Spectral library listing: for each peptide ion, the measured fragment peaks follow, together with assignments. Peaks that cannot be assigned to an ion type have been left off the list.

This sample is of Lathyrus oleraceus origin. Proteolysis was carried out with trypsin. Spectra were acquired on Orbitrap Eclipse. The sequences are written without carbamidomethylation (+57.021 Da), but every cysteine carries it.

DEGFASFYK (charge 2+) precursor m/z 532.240
'84.044','13.0' Imm-E-H2O;
'84.081','8.2' Imm-K-NH3;
'88.039','7.2' a1;
'102.055','8.9' Imm-E;
'120.081','35.2' Imm-F;
'129.102','14.1' y1-H2O;
'130.086','7.7' y1-NH3;
'136.076','10.4' Imm-Y;
'141.066','1.4' AS-H2O internal;
'147.113','14.6' y1;
'159.076','1.4' AS internal;
'169.062','1.2' EG-H2O internal;
'177.102','9.5' GF-CO internal;
'187.072','1.5' EG internal;
'205.097','3.5' GF internal;
'207.113','3.9' SF-CO internal;
'217.082','100.0' a2;
'227.066','1.9' b2-H2O;
'235.108','2.0' SF internal;
'245.077','45.3' b2;
'276.134','3.4' GFA internal;
'283.145','3.3' FY-CO internal;
'284.088','4.5' b3-H2O;
'288.135','13.6' FAS-H2O internal;
'292.166','4.2' y2-H2O;
'302.099','24.8' b3;
'306.145','3.1' FAS internal;
'310.177','30.6' y2;
'311.140','1.5' FY internal;
'363.167','4.1' GFAS internal;
'457.245','15.1' y3;
'469.208','1.2' ASFY internal;
'544.278','30.7' y4;
'597.304','3.3' y5-H2O;
'615.314','49.3' y5;
'762.383','16.6' y6;
'801.394','3.0' y7-H2O;
'819.403','97.7' y7;
'930.433','2.2' y8-H2O
Match confidence: very strong, 99%

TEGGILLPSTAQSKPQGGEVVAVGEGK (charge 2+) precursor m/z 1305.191
'129.101','5.9' y1-H2O;
'186.123','4.9' y2-H2O;
'204.134','22.2' y2;
'228.134','8.8' GGI internal;
'231.097','9.1' b2;
'315.166','6.4' y3-H2O;
'327.130','6.8' b4-H2O;
'333.177','7.1' y3;
'341.218','16.9' GGIL internal;
'345.140','27.1' b4;
'357.177','15.6' EGGI internal;
'390.198','76.8' y4;
'430.229','32.5' a5;
'440.214','40.7' b5-H2O;
'458.225','42.7' b5;
'469.201','5.7' PQGGE internal;
'485.236','13.5' PSTAQ internal;
'489.267','37.1' y5;
'543.314','38.8' a6;
'553.298','79.2' b6-H2O;
'560.304','59.6' y6;
'568.274','7.8' PQGGEV internal;
'571.309','58.7' b6;
'656.397','25.8' a7;
'659.372','19.3' y7;
'666.381','43.4' b7-H2O;
'684.391','26.7' b7;
'758.443','10.5' y8;
'944.502','5.6' y10;
'954.495','5.5' y20-H2O²⁺;
'963.500','45.6' y20²⁺;
'1001.529','18.4' y11;
'1011.537','6.8' y21-NH3²⁺;
'1020.040','8.6' y21²⁺;
'1076.582','8.4' y22²⁺;
'1208.630','5.7' y13-H2O;
'1209.617','6.3' y13-NH3;
'1226.639','100.0' y13;
'1296.687','20.1' parent-NH3²⁺;
'1354.734','12.8' y14;
'1441.767','13.4' y15;
'1442.769','16.0' y15+i;
'1552.801','5.1' y16-NH3;
'1569.821','6.1' y16;
'1570.823','7.7' y16+i;
'1640.849','6.3' y17;
'1641.866','11.2' y17+i;
'1925.985','31.5' y20
Match confidence: very strong, 99%

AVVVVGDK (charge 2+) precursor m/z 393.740
'72.081','44.2' Imm-V;
'84.081','8.7' Imm-K-NH3;
'129.102','14.6' y1-H2O;
'130.086','7.4' y1-NH3;
'143.118','100.0' a2;
'147.113','16.2' y1;
'171.113','24.2' b2;
'171.149','34.4' VV-CO internal;
'199.144','19.7' VV internal;
'244.129','2.9' y2-H2O;
'256.166','1.4' VVG internal;
'262.140','13.8' y2;
'270.181','6.2' b3;
'272.124','6.0' VGD internal;
'298.213','3.2' VVV internal;
'301.151','2.4' y3-H2O;
'319.161','47.9' y3;
'355.234','1.2' VVVG internal;
'371.192','4.1' VVGD internal;
'400.219','2.8' y4-H2O;
'418.229','64.6' y4;
'517.297','33.1' y5;
'598.357','1.1' y6-H2O;
'616.365','50.0' y6;
'715.435','1.7' y7
Match confidence: very strong, 99%

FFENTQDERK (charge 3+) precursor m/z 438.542
'102.054','3.0' Imm-E;
'120.080','100.0' Imm-F;
'129.102','11.9' y1-H2O;
'130.086','8.3' y1-NH3;
'147.112','9.1' y1;
'216.097','1.4' NT internal;
'226.082','3.4' EN-H2O internal;
'244.093','2.7' EN internal;
'249.123','13.0' FE-CO internal;
'267.149','16.3' a2;
'277.118','6.8' FE internal;
'295.145','2.5' b2;
'303.214','4.5' y2;
'327.130','2.7' ENT-H2O internal;
'329.168','1.3' y5-H2O²⁺;
'329.662','2.2' y5-NH3²⁺;
'345.142','1.3' ENT internal;
'379.691','1.8' y6-H2O²⁺;
'388.700','3.8' y6²⁺;
'391.162','1.7' FEN internal;
'414.246','1.8' y3-H2O;
'432.257','14.0' y3;
'445.721','4.9' y7²⁺;
'501.238','8.5' y8-H2O²⁺;
'501.731','3.0' y8-NH3²⁺;
'510.243','5.7' y8²⁺;
'529.274','2.6' y4-H2O;
'547.283','12.3' y4;
'575.265','1.5' y9-NH3²⁺;
'583.776','6.0' y9²⁺;
'657.331','1.6' y5-H2O;
'658.317','5.4' y5-NH3;
'675.344','9.6' y5;
'759.367','1.7' y6-NH3;
'776.392','11.1' y6;
'873.403','4.7' y7-NH3;
'890.435','12.3' y7;
'1019.481','2.5' y8
Match confidence: very strong, 99%

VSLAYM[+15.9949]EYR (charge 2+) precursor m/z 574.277
'84.044','3.6' Imm-E-H2O;
'86.096','33.1' Imm-L/I;
'136.075','13.3' Imm-Y;
'157.133','9.2' LA-CO internal;
'158.092','2.1' y1-NH3;
'159.113','24.8' a2;
'169.097','4.8' b2-H2O;
'173.129','24.4' SL-CO internal;
'175.119','12.4' y1;
'183.113','3.8' SL-H2O internal;
'185.129','6.6' LA internal;
'187.108','23.6' b2;
'201.123','12.6' SL internal;
'207.113','5.7' AY-CO internal;
'235.108','1.9' AY internal;
'254.151','1.7' SLA-H2O internal;
'272.161','8.4' SLA internal;
'282.181','41.9' b3-H2O;
'300.192','4.2' b3;
'311.106','2.0' YM[+15.9949] internal;
'321.156','2.6' y2-NH3;
'338.183','21.9' y2;
'343.234','2.5' a4;
'357.167','3.0' y5-CH4SO²⁺;
'371.230','5.0' b4;
'389.166','16.9' y5²⁺;
'392.685','1.8' y6-CH4SO²⁺;
'424.685','4.8' y6²⁺;
'435.227','2.3' SLAY internal;
'440.151','2.2' YM[+15.9949]E internal;
'467.225','14.2' y3;
'481.227','9.2' y7²⁺;
'550.262','14.8' y4-CH4SO;
'614.260','29.1' y4;
'713.325','55.4' y5-CH4SO;
'759.314','1.5' y5-H2O;
'777.323','80.1' y5;
'784.362','75.8' y6-CH4SO;
'848.359','100.0' y6;
'897.445','36.7' y7-CH4SO;
'961.442','32.2' y7;
'984.476','35.5' y8-CH4SO;
'1030.462','3.0' y8-H2O;
'1048.475','33.8' y8
Match confidence: very strong, 99%